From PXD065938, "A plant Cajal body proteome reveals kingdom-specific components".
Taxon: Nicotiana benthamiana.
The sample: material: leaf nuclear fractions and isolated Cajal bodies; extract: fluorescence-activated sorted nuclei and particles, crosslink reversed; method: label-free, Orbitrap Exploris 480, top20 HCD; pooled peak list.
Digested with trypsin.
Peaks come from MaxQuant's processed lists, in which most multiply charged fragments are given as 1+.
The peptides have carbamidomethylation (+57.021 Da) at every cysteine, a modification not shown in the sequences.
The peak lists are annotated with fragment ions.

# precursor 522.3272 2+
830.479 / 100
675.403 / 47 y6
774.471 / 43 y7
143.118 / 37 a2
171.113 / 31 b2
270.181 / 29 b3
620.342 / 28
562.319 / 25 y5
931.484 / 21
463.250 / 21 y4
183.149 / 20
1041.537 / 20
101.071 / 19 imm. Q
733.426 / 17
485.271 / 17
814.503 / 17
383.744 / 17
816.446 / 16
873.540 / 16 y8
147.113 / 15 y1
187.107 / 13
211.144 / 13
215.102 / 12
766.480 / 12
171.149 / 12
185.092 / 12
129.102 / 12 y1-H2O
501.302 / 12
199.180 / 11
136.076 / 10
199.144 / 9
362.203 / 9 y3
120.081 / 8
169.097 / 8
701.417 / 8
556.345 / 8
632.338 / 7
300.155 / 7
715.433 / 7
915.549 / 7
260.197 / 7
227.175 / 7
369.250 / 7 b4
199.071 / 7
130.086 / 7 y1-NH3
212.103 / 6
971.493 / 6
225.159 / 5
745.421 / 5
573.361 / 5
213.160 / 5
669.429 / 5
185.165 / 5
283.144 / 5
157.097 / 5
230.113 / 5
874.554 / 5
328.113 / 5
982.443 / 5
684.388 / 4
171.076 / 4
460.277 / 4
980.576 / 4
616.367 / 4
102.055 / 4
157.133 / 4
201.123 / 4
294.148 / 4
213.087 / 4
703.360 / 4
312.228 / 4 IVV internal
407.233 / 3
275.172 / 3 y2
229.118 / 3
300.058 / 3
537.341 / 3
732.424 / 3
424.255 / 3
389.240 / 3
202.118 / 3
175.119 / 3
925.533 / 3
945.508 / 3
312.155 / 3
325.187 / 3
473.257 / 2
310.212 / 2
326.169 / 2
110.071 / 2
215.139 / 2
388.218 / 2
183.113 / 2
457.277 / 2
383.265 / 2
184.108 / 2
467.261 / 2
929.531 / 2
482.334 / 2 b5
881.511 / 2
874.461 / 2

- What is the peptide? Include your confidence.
  GIVVLVTSQK
Estimated probability: 99%
Alternative assignments: none

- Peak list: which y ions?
  y1, y2, y3, y4, y5, y6, y7 and y8.